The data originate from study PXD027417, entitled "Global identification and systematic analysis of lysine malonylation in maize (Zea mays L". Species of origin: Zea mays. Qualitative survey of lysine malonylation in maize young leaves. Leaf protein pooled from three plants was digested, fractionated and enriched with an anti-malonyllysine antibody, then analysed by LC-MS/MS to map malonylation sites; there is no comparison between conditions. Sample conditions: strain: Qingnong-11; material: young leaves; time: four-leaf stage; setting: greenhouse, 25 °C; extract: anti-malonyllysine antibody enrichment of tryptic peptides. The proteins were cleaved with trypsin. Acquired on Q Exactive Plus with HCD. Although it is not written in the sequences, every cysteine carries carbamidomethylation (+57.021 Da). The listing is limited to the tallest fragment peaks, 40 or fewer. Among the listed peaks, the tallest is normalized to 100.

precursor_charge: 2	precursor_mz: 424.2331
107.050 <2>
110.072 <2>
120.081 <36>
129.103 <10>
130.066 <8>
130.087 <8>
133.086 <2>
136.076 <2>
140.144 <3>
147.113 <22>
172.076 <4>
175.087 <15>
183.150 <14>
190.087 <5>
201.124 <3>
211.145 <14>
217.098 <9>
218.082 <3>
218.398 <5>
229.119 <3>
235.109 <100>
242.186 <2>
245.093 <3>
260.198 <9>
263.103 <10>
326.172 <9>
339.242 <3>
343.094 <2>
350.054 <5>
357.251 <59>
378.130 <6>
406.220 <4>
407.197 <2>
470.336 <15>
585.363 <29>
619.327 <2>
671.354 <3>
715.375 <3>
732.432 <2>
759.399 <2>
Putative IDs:
  DFDLPLK | 99%
Modified residues: none; Formula: C40H62N8O12; Theoretical neutral mass: 846.4487 Da; Explained intensity: 81%; Backbone bonds with an ion: 6 of 6; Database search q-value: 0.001; Observed mass: 846.452 Da; Residues whose order the peaks leave open: none
Peaks accounted for:
  120.08 imm F
  129.10 y1-H2O
  130.09 y1-NH3
  147.11 y1
  183.15 internal-LP-CO
  201.12 internal-DL-CO
  211.15 internal-LP
  229.12 internal-DL
  235.11 a2
  242.19 y2-H2O
  245.09 b2-H2O
  260.20 y2
  263.10 b2
  326.17 internal-DLP
  339.24 y3-H2O
  357.25 y3
  378.13 b3
  470.34 y4
  585.36 y5
  732.43 y6